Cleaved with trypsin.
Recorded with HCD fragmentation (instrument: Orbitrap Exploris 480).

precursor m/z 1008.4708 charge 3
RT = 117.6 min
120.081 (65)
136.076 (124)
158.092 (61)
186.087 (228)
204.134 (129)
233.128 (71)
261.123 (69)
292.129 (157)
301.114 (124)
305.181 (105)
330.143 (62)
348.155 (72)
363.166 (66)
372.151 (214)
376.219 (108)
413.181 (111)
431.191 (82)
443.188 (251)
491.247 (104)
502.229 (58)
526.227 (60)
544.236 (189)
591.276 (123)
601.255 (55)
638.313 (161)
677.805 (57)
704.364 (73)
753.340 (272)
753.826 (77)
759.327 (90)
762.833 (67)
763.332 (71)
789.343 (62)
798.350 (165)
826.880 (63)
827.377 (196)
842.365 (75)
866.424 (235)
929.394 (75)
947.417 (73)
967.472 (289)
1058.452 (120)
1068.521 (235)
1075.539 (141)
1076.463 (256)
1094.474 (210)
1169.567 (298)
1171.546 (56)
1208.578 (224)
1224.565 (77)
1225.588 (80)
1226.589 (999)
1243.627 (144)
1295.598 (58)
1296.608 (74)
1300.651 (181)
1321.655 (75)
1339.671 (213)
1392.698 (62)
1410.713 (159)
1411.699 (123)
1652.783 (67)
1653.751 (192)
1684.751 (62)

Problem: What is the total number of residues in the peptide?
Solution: Residue count: 31.

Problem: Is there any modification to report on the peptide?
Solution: Modifications to report: none.

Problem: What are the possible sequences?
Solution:
1. NADAATGGTTSFPYSTAAIGTTTLDFDATGK	99%

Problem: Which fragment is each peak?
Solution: 120.081 F immonium | 136.076 Y immonium | 158.092 a2 | 186.087 b2 | 204.134 y2 | 233.128 int PY-CO | 261.123 int PY | 301.114 b3 | 305.181 y3 | 330.143 int PYS-H2O | 348.155 int PYS | 372.151 b4 | 376.219 y4 | 443.188 b5 | 491.247 y5 | 526.227 b6-H2O | 544.236 b6 | 591.276 int PYSTAA | 601.255 b7 | 638.313 y6 | 753.340 y7 | 759.327 b9 | 842.365 b10-H2O | 866.424 y8 | 929.394 b11-H2O | 967.472 y9 | 1068.521 y10 | 1076.463 b12-H2O | 1094.474 b12 | 1169.567 y11 | 1208.578 y12-H2O | 1226.589 y12 | 1321.655 y13-H2O | 1339.671 y13 | 1392.698 y14-H2O | 1410.713 y14 | 1684.751 b18

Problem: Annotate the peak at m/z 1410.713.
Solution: m/z: 1410.713 | Ion: y14 | Description: the last 14 residues (AIGTTTLDFDATGK), charge 1+

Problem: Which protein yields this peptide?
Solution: Flagellar hook protein FlgE (flgE1, Q1MLD1, Rhizobium johnstonii), residues 240 to 270.

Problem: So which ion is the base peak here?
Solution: m/z 1226.589, ion y12, the last 12 residues (GTTTLDFDATGK), charge 1+.

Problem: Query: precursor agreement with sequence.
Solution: Compared with the calculated m/z (1008.4754), the error amounts to -4.6 ppm.